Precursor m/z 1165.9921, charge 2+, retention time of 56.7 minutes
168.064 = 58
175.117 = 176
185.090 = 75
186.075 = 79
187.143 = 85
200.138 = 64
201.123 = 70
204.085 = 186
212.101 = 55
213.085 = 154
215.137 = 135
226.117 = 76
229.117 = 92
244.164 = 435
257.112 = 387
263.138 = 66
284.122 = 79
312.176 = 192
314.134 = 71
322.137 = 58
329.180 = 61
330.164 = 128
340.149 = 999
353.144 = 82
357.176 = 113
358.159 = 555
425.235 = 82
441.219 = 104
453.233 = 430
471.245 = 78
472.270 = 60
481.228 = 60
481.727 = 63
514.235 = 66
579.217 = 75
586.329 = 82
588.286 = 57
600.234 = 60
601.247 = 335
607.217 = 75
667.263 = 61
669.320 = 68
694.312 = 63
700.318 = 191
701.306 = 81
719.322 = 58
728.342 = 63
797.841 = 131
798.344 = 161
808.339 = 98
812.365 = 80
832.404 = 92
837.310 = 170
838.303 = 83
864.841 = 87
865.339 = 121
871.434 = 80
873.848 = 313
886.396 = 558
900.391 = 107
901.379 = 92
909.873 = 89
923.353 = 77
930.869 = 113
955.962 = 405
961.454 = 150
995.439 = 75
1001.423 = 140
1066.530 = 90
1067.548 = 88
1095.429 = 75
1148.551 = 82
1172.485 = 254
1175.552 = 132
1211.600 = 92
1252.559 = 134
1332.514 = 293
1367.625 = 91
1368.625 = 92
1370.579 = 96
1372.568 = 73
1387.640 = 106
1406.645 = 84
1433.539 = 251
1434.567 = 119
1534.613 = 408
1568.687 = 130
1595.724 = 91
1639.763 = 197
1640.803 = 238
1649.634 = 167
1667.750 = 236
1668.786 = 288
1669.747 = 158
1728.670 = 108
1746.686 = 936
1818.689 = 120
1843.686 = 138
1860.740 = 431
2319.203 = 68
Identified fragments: 175.117 is y1 +R, 312.176 is y2 +H, 441.219 is y3 +E, 601.247 is y4 +C(+57.02), 700.318 is y5 +V, 886.396 is y6 +W, 1001.423 is y7 +D, 1172.485 is y9 +GN, 1332.514 is y10 +C(+57.02), 1534.613 is y12 +TT, 1649.634 is y13 +D, 1746.686 is y14 +P, 873.848 is y14^2, 1860.740 is y15 +N, 930.869 is y15^2, 257.112 is b2 +(+27.99)-EV, 358.159 is b3 +T, 471.245 is b4 +I, 1728.670 is y14-H2O, 864.841 is y14-H2O^2, 865.339 is y14-NH3^2, 1843.686 is y15-NH3, 340.149 is b3-H2O, 453.233 is b4-H2O, 229.117 is a2, 330.164 is a3, 185.090 is PD-CO internal, 187.143 is TI-CO internal, 201.123 is VT internal, 212.101 is NP internal, 213.085 is PD internal, 215.137 is TI internal, 314.134 is PDT internal, 329.180 is TIN internal
Matches:
  (+27.99)-EVTINPDTTC(+57.02)GNDWVC(+57.02)EHR	fair
  EVT(+27.99)INPDTTC(+57.02)GNDWVC(+57.02)EHR	speculative

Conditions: Sample origin: Homo sapiens. Experimental condition: material: saliva. Protein digestion was performed with trypsin. The instrument was Q Exactive, and the fragmentation method was HCD.